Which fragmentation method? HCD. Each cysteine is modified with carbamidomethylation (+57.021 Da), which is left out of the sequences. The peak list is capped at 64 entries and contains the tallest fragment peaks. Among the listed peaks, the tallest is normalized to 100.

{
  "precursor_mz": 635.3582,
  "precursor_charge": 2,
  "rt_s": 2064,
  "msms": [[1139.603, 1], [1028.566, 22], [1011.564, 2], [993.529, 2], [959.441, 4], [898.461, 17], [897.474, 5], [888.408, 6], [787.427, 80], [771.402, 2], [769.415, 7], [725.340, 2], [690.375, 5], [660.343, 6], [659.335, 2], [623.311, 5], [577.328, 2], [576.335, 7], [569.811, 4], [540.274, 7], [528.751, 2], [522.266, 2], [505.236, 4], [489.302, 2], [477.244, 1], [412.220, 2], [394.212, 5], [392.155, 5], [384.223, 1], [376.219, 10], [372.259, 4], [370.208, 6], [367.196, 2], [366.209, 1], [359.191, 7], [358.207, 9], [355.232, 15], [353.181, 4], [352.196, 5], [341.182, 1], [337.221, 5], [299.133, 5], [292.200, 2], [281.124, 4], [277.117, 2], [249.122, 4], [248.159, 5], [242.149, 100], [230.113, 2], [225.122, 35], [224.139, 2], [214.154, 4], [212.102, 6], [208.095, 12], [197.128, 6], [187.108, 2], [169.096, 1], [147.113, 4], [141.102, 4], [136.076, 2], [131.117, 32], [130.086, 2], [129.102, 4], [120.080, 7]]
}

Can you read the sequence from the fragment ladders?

A neutral mass of 1268.702 Da follows from the precursor at m/z 635.3582 with charge 2+.

y series, read from the C-terminus, starting from water plus a proton (19.018):
y1 147.113: +128.095 = K
y2 248.159: +101.046 = T
y3 376.219: +128.060 = Q
y4 489.302: +113.083 = L/I
y5 576.335: +87.033 = S
y6 690.375: +114.040 = N
y7 787.427: +97.052 = P
y9 1028.566: +241.139 = a mass that would fit L/I + Q
Taking the last y ion from MH+ leaves 241.14 = a mass that would fit L/I + Q

Starting from a proton (1.007), the b series reads from the N-terminus:
b2 242.149: +241.142 = a mass that would fit L/I + Q
b3 355.232: +113.083 = L/I

Given the precursor mass, the b ion at 355.232 and the y ion at 787.427 break bonds that are 128.06 apart: Q

So far the sequence reads [241.142 Da]LQPNSLQTK, with masses in place of the unread parts. Any L could be I.

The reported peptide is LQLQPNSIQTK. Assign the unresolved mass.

241.142 = LQ (calculated 241.143)
Its calculated mass is 1268.709 Da, and the precursor gives 1268.702.

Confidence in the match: 99%
Ions assigned: y1-18 = 129.10, y1-17 = 130.09, y1 = 147.11, int(PN) = 212.10, a2 = 214.15, b2-18 = 224.14, b2-17 = 225.12, int(QT) = 230.11, b2 = 242.15, y2 = 248.16, int(PNS-18) = 281.12, int(PNS) = 299.13, b3-18 = 337.22, b3 = 355.23, y3-18 = 358.21, y3-17 = 359.19, int(QLQ) = 370.21, y3 = 376.22, y7^2 = 394.21, int(PNSI) = 412.22, y4 = 489.30, int(PNSIQ) = 540.27, y10-18^2 = 569.81, y5 = 576.34, y6 = 690.38, y7-18 = 769.42, y7 = 787.43, y8-18 = 897.47, y8-17 = 898.46, y9 = 1028.57, y10-17 = 1139.60